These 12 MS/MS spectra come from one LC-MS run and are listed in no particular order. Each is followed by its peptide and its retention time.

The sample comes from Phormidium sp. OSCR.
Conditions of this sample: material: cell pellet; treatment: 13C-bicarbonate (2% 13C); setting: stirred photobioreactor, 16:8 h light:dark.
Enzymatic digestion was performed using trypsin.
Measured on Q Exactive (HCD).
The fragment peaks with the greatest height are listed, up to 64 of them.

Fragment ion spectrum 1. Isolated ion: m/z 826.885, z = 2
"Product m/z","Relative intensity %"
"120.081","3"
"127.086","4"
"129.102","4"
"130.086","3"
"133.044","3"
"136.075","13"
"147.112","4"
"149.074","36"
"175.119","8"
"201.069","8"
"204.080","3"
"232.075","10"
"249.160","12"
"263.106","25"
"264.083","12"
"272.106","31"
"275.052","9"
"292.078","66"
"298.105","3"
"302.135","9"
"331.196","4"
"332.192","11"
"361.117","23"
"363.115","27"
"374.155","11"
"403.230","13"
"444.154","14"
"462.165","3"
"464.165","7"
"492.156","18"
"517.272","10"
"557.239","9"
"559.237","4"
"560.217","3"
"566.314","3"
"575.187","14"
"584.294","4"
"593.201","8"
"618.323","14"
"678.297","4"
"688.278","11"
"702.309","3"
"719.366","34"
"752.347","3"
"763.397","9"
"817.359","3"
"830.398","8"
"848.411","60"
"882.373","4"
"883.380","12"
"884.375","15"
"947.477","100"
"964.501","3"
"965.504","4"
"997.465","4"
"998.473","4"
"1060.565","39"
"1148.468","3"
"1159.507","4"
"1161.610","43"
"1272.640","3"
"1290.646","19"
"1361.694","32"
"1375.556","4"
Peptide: MC(cam)AETIVETTNAGQK
Assignment confidence: secure, 99%
Identified fragments:
ion	m/z
y1+	147.112
y3+	332.192
y4+	403.230
y5+	517.272
y6+	618.323
y7+	719.366
y8+	848.411
y9+	947.477
y10+	1060.565
y11+	1161.610
y12+	1290.646
y13+	1361.694
b2+	292.078
b3+	363.115
b4+	492.156
b5+	593.201
y1-H2O+	129.102
y1-NH3+	130.086
y8-H2O+	830.398
y12-H2O+	1272.640
b5-H2O+	575.187
b6-H2O+	688.278
a2+	264.083
a4+	464.165
internal C(cam)A-CO	204.080
internal C(cam)A	232.075
internal AET	302.135
internal C(cam)AE	361.117
internal C(cam)AET	462.165
imm. C(cam)	133.044
RT (min): 92.9

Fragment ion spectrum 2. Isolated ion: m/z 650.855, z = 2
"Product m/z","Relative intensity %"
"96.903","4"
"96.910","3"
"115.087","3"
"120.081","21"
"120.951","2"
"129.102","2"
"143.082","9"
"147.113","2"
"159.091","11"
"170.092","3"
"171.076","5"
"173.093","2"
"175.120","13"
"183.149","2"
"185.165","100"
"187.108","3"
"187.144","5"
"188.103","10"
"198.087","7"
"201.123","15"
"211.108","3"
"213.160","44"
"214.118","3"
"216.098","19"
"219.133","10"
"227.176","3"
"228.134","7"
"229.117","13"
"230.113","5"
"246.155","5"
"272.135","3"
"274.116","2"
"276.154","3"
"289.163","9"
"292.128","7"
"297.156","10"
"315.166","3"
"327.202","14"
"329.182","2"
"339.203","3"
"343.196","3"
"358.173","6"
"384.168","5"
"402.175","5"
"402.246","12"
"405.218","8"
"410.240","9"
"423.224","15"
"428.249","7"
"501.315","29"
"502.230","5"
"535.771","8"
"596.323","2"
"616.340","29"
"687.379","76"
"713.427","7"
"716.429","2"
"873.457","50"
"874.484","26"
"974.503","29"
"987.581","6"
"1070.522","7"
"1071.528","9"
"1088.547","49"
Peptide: VINTWADVINR
Assignment confidence: secure, 99%
Identified fragments:
ion	m/z
y1+	175.120
y2+	289.163
y3+	402.246
y4+	501.315
y5+	616.340
y6+	687.379
y7+	873.457
y8+	974.503
y9+	1088.547
b2+	213.160
b3+	327.202
b4+	428.249
y2-NH3+	272.135
y9-NH3+	1071.528
y9-H2O++	535.771
b4-H2O+	410.240
b5-H2O+	596.323
a2+	185.165
internal NT-CO	188.103
internal NT-H2O	198.087
internal NT	216.098
internal IN	228.134
internal INT	329.182
internal NTW-H2O	384.168
internal NTW	402.175
imm. W	159.091
Probably co-isolated: AAATISANAATIVK (2+), giving b2+ 143.082, y1+ 147.113, b3+ 214.118, b4+ 315.166, y7+ 716.429, y10+ 987.581
RT (min): 139.7

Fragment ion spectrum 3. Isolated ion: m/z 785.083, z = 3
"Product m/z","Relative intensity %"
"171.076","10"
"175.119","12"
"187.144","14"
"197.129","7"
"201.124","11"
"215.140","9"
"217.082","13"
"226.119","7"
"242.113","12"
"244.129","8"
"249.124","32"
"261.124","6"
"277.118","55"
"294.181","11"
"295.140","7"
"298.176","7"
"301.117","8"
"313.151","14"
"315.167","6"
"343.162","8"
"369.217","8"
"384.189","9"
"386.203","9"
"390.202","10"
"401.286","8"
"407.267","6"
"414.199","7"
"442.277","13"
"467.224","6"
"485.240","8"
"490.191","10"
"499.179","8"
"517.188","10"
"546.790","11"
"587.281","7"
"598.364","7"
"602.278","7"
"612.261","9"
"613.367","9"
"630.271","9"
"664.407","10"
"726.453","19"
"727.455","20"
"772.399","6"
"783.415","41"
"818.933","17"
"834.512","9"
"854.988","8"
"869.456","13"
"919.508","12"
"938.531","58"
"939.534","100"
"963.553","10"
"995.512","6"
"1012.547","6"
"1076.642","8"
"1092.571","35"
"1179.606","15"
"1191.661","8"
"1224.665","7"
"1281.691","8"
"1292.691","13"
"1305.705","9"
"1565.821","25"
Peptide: AATSATLTAPYNDLEAVKELFK
Assignment confidence: secure, 99%
Identified fragments:
ion	m/z
y2+	294.181
y3+	407.267
y5+	664.407
y7+	834.512
y8+	963.553
y9+	1076.642
y10+	1191.661
y11+	1305.705
y13+	1565.821
y13++	783.415
y14++	818.933
y15++	869.456
b3+	244.129
b3-H2O+	226.119
b4-H2O+	313.151
b5-H2O+	384.189
b6-H2O+	485.240
internal NDL	343.162
internal ELF	390.202
internal PYND	490.191
RT (min): 196.3

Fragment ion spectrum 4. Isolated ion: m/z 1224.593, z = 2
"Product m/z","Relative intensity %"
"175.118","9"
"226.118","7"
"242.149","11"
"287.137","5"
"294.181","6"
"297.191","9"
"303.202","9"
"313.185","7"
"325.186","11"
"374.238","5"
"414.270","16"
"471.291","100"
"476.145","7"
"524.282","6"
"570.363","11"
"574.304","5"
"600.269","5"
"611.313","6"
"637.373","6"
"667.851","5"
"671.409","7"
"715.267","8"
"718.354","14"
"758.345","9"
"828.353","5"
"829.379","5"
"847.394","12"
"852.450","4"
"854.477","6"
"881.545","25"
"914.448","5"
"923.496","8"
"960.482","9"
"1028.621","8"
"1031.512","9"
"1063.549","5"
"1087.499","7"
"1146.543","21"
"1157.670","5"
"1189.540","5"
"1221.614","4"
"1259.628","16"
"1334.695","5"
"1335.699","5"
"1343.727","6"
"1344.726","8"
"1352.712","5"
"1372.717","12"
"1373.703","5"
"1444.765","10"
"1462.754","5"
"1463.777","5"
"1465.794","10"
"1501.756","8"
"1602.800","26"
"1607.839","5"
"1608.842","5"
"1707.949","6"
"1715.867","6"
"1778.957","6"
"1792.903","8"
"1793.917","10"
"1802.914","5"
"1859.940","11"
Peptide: IDC(cam)EAGSITELIDALEGSC(cam)PGIK
Assignment confidence: probable, 90%
Identified fragments:
ion	m/z
y4+	414.270
y5+	574.304
y7+	718.354
y8+	847.394
y9+	960.482
y10+	1031.512
y11+	1146.543
y12+	1259.628
y13+	1372.717
y14+	1501.756
y15+	1602.800
y17+	1802.914
y18+	1859.940
b11+	1189.540
y8-H2O+	829.379
b7-H2O+	715.267
b8-H2O+	828.353
internal DC(cam)EA	476.145
RT (min): 227.6

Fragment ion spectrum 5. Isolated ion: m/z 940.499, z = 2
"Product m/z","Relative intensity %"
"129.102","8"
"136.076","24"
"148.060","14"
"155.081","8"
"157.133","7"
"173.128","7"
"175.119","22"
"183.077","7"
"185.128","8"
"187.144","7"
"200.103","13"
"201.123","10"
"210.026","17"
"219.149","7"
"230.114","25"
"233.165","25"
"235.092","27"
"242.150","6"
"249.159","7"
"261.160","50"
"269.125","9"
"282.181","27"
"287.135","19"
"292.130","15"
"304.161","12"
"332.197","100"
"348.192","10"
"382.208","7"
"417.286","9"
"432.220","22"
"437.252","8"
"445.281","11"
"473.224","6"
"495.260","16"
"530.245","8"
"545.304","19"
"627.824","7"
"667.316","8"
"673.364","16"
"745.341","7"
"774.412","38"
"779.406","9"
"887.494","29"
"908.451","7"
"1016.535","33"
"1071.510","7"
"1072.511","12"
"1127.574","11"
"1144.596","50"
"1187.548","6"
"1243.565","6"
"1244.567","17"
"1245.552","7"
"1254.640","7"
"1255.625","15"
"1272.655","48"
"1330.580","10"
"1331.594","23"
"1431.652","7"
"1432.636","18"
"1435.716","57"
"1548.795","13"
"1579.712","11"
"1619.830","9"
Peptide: IFALYQQELTQLQER
Assignment confidence: secure, 99%
Identified fragments:
ion	m/z
y1+	175.119
y2+	304.161
y3+	432.220
y4+	545.304
y5+	673.364
y6+	774.412
y7+	887.494
y8+	1016.535
y9+	1144.596
y10+	1272.655
y11+	1435.716
y12+	1548.795
y13+	1619.830
b2+	261.160
b3+	332.197
b4+	445.281
y2-NH3+	287.135
y9-NH3+	1127.574
y10-H2O+	1254.640
y10-NH3+	1255.625
y10-H2O++	627.824
a2+	233.165
a4+	417.286
internal AL-CO	157.133
internal AL	185.128
internal TQ	230.114
internal QL	242.150
internal YQ	292.130
internal ALY	348.192
internal FALY	495.260
imm. Y	136.076
RT (min): 170.4

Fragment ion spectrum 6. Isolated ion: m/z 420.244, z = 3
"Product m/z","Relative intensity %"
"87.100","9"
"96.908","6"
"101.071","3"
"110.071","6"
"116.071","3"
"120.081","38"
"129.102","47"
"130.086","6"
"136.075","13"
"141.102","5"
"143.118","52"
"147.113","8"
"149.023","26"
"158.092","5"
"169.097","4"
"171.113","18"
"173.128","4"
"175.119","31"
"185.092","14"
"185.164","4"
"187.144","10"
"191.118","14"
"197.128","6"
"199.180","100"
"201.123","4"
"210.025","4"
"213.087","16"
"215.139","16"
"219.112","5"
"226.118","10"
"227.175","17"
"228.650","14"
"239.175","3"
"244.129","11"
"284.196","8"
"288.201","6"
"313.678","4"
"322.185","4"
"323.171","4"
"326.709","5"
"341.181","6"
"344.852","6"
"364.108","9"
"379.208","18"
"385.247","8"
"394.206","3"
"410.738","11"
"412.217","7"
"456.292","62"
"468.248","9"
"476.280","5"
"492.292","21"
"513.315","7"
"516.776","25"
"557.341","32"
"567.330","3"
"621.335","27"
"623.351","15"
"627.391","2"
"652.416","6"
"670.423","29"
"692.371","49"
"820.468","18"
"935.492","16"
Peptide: LIPDKAELGFR
Assignment confidence: secure, 99%
Identified fragments:
ion	m/z
y1+	175.119
y2+	322.185
y3+	379.208
y4+	492.292
y5+	621.335
y6+	692.371
y7+	820.468
y7++	410.738
y8+	935.492
y8++	468.248
y9++	516.776
y9+++	344.852
b2+	227.175
y1-NH3+	158.092
a2+	199.180
internal PD-CO	185.092
internal PD	213.087
internal DK	244.129
internal PDK	341.181
internal PDKA	412.217
imm. F	120.081
Probably co-isolated: GLLTPALR (2+), giving b2+ 171.113, b3+ 284.196, y2+ 288.201, y4+ 456.292, y5+ 557.341, y6+ 670.423
RT (min): 115.4

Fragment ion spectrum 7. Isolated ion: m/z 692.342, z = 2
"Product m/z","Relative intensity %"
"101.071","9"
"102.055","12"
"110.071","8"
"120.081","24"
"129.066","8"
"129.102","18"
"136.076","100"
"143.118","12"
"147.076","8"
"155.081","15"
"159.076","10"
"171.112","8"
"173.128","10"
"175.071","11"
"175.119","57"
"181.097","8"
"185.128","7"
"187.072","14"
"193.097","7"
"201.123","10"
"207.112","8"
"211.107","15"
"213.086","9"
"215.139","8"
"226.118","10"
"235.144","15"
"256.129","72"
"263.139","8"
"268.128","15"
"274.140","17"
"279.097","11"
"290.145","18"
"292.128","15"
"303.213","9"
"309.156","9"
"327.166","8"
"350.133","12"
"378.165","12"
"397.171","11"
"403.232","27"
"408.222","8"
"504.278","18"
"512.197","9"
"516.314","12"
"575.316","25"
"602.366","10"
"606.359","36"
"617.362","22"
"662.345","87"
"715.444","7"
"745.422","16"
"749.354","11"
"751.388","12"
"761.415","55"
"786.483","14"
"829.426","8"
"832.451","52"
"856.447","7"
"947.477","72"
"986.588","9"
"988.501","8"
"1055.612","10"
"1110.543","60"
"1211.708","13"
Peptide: SSVYDAVSASLER
Assignment confidence: secure, 99%
Identified fragments:
ion	m/z
y1+	175.119
y4+	504.278
y5+	575.316
y6+	662.345
y7+	761.415
y8+	832.451
y9+	947.477
y10+	1110.543
b2+	175.071
b3+	274.140
b3-H2O+	256.129
a2+	147.076
internal AV-CO	143.118
internal SA	159.076
internal AV	171.112
internal SL-CO	173.128
internal DA	187.072
internal SL	201.123
internal VY-CO	235.144
internal VY	263.139
internal YD	279.097
internal YDA	350.133
internal VYD	378.165
imm. E	102.055
imm. Y	136.076
RT (min): 130.8

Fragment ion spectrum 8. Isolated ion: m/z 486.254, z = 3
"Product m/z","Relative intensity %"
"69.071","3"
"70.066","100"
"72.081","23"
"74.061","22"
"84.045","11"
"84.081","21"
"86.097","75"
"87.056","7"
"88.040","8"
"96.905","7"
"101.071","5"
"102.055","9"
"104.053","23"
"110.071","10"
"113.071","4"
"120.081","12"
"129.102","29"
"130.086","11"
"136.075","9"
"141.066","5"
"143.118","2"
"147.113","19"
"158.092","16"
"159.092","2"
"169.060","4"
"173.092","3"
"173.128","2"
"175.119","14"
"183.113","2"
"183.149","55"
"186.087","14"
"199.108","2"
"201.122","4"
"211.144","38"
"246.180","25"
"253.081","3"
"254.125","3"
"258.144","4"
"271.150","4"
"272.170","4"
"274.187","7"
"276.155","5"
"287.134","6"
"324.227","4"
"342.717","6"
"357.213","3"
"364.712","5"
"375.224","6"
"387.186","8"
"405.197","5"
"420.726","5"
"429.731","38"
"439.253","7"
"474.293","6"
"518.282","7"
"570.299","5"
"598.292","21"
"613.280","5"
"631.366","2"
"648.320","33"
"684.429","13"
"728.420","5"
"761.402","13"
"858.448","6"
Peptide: NRPTEMPLIEEK
Assignment confidence: secure, 99%
Identified fragments:
ion	m/z
y1+	147.113
y1++	74.061
y2+	276.155
y3+	405.197
y4+	518.282
y5+	631.366
y6+	728.420
y6++	364.712
b2+	271.150
b5+	598.292
y1-H2O+	129.102
y1-NH3+	130.086
y2-H2O+	258.144
y3-H2O+	387.186
b2-NH3+	254.125
a1+	87.056
a5+	570.299
imm. P	70.066
imm. E-H2O	84.045
imm. K-NH3	84.081
imm. L/I	86.097
imm. E	102.055
imm. M	104.053
Probably co-isolated: IPLSADEVK (2+), giving b2+ 211.144, y2+ 246.180, b3+ 324.227, y3+ 375.224, y6+ 648.320, y7+ 761.402
RT (min): 85.0

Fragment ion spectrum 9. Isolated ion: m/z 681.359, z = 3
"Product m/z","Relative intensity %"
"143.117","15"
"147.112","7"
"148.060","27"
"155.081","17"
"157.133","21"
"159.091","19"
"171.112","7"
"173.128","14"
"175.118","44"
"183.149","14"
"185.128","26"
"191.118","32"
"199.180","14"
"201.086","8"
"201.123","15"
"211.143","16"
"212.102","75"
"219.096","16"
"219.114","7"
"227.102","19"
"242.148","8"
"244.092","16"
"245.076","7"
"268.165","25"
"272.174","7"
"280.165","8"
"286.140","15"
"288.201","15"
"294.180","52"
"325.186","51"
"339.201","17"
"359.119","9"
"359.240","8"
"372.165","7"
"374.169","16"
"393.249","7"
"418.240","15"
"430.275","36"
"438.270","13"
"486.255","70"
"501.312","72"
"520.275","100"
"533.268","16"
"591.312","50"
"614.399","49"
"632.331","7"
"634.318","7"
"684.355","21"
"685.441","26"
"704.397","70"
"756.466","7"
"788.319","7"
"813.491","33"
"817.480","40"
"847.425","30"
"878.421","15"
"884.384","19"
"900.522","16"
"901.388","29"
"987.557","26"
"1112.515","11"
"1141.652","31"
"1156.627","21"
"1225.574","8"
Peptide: AFDENPNLPNLLLAPEFK
Assignment confidence: secure, 99%
Identified fragments:
ion	m/z
y1+	147.112
y2+	294.180
y4+	520.275
y5+	591.312
y6+	704.397
y7+	817.480
y10+	1141.652
b2+	219.114
b7+	788.319
b11+	1225.574
b8-NH3+	884.384
a2+	191.118
internal PNL	325.186
internal DEN	359.119
internal PEF	374.169
internal LPNL	438.270
Probably co-isolated: LAAEEGLLSGISSGAALAAAIR (3+), giving y1+ 175.118, b2+ 185.128, y2+ 288.201, y3+ 359.240, y4+ 430.275, y5+ 501.312, y6+ 614.399, b7+ 684.355, y8+ 756.466, y9+ 813.491, y10+ 900.522, y11+ 987.557
RT (min): 207.8

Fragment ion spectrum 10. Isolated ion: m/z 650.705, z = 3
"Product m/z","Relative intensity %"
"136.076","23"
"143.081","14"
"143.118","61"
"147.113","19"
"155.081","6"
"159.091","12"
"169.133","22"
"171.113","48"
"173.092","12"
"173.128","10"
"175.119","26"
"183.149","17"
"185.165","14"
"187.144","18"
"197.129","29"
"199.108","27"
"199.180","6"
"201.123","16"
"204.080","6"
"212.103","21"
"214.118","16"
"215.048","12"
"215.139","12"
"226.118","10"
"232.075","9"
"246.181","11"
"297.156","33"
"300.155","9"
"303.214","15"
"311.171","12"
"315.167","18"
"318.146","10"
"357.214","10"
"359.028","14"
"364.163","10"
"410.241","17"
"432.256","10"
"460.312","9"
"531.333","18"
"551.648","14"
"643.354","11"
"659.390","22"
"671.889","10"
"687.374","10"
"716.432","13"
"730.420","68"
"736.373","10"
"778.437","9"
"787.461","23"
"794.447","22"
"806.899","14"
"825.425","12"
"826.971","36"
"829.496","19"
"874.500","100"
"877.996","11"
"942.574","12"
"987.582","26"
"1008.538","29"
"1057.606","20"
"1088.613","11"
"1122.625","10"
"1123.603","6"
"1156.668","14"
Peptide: VPTPNVSVVDLVAQVERK
Assignment confidence: secure, 99%
Identified fragments:
ion	m/z
y1+	147.113
y2+	303.214
y3+	432.256
y5+	659.390
y6+	730.420
y7+	829.496
y8+	942.574
y9+	1057.606
y10+	1156.668
y12++	671.889
y14++	778.437
y15++	826.971
y15+++	551.648
b2+	197.129
b8+	794.447
b10+	1008.538
a2+	169.133
internal PNV	311.171
Probably co-isolated: AAATISANAATIVK (2+), giving b2+ 143.081, b3+ 214.118, y2+ 246.181, b4+ 315.167, y4+ 460.312, y7+ 716.432, y9+ 874.500, y10+ 987.582
RT (min): 170.2

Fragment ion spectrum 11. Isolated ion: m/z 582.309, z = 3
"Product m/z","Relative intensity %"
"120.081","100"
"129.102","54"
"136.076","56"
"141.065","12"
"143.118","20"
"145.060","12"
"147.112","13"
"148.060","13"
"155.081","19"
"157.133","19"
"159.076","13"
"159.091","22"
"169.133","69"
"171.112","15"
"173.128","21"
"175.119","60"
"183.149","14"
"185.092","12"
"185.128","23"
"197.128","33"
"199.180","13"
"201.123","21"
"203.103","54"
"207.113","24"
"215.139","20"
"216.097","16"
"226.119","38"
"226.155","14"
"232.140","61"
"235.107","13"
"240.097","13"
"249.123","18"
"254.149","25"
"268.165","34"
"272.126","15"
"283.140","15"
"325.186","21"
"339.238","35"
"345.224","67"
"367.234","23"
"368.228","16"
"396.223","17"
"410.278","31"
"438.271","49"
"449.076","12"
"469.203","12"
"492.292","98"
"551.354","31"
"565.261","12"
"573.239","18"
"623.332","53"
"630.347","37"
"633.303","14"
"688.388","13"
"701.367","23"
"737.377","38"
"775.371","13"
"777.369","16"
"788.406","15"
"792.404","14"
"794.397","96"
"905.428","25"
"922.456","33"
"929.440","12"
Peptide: LGPVALGSQQGNMFLGR
Assignment confidence: secure, 99%
Identified fragments:
ion	m/z
y1+	175.119
y2+	232.140
y3+	345.224
y4+	492.292
y5+	623.332
y6+	737.377
y7+	794.397
y8+	922.456
b2+	171.112
b3+	268.165
b4+	367.234
b5+	438.271
b6+	551.354
y7-NH3+	777.369
y8-NH3+	905.428
a2+	143.118
a4+	339.238
a5+	410.278
internal GS	145.060
internal GP	155.081
internal AL-CO	157.133
internal PV-CO	169.133
internal AL	185.128
internal PV	197.128
internal SQ	216.097
internal GPV	254.149
internal GPVA	325.186
imm. F	120.081
RT (min): 158.0

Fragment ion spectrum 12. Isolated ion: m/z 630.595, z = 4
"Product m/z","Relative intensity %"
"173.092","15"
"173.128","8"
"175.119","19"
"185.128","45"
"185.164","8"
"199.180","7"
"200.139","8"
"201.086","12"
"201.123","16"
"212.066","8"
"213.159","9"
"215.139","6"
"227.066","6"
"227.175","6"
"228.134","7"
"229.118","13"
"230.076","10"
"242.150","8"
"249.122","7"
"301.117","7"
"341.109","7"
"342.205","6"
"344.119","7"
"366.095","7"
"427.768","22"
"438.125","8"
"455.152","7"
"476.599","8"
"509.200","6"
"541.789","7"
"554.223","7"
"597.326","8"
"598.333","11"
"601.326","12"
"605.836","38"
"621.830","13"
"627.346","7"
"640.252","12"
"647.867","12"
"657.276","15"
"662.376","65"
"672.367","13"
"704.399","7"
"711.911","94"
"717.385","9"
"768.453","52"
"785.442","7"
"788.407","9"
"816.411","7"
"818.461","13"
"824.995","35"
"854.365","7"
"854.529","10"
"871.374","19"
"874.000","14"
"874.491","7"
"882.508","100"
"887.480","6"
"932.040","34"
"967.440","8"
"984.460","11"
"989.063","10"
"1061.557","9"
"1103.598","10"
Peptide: LAEDNNVDLLVLGSPDRRPNIAK
Assignment confidence: secure, 99%
Identified fragments:
ion	m/z
y7+	854.529
y7++	427.768
y11++	605.836
y12++	662.376
y13++	711.911
y14++	768.453
y15++	824.995
y16++	882.508
y17++	932.040
y18++	989.063
y20++	1103.598
b2+	185.128
b6+	657.276
b8+	871.374
b9+	984.460
y2-H2O+	200.139
y2-NH3+	201.123
y11-NH3++	597.326
y16-NH3++	874.000
b6-NH3+	640.252
b9-NH3+	967.440
internal AE-CO	173.092
internal LV-CO	185.164
internal LL-CO	199.180
internal AE	201.086
internal LV	213.159
internal LL	227.175
internal NI	228.134
internal DL	229.118
internal DN	230.076
internal DNN	344.119
RT (min): 134.0